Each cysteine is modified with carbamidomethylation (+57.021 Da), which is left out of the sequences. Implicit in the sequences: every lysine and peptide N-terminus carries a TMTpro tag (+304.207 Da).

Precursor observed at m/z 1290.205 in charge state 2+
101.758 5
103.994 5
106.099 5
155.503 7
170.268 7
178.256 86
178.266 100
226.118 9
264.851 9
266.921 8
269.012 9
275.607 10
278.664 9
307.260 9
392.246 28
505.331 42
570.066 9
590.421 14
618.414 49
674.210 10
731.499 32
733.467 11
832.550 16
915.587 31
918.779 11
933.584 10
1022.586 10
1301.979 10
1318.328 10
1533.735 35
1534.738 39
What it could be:
* SLLLTTIPQIGSMEWSETLR (0.90)
Mods: only the fixed ones
Monoisotopic mass: 2578.4001 Da
Matched intensity: 44%
Bonds covered: 6 of 19
Taxon: Mus musculus
Order not fixed by the main ion series: T6-I7, P8-R20
Peak assignments: 392.246 b1; 505.331 b2; 590.421 a3; 618.414 b3; 731.499 b4; 832.550 b5; 915.587 b6-H2O; 1533.735 y13; 1534.738 y13 13C

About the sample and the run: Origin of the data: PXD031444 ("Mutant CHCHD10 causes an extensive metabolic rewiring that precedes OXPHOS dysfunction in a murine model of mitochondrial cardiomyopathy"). The sample material stems from Mus musculus. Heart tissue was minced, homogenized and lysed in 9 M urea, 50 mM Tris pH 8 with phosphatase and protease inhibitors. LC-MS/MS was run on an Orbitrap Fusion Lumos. Sample details: material: heart. Digest: trypsin. Instrument = Orbitrap Fusion Lumos; fragmentation = HCD.